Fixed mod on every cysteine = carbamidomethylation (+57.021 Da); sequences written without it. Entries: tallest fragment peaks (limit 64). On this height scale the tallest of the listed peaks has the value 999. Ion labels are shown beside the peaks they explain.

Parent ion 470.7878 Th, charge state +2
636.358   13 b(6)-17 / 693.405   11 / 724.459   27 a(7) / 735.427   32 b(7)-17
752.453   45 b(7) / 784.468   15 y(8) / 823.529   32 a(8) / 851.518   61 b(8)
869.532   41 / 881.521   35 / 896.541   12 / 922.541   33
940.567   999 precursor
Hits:
- RPRAATVVA (0.90)
Elemental formula: C40H73N15O11
Theoretical neutral mass: 939.5614 Da
Share of listed intensity explained: 90%
Bond coverage: 3 of 8
Neutral mass: 939.561 Da
Stretches of unproven order: P2-V7

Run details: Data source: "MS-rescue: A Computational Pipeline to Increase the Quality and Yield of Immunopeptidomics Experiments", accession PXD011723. Material from Homo sapiens was analysed. Detergent lysis, W6/32 anti-HLA class I immunoprecipitation, acid elution, reversed-phase prefractionation pooled into two fractions (odd/even), nano-UPLC-MS/MS on Orbitrap Fusion Lumos, unspecific cleavage, label-free. Experimental condition: strain: Jurkat; material: cells; health: T-cell acute lymphoblastic leukemia; treatment: lysis with sodium deoxycholate; dose: 0.25% (w/v); extract: HLA class I immunoprecipitation (W6/32); fraction: pooled odd fractions. No protease was used to prepare these peptides. Data were collected on Orbitrap Fusion Lumos.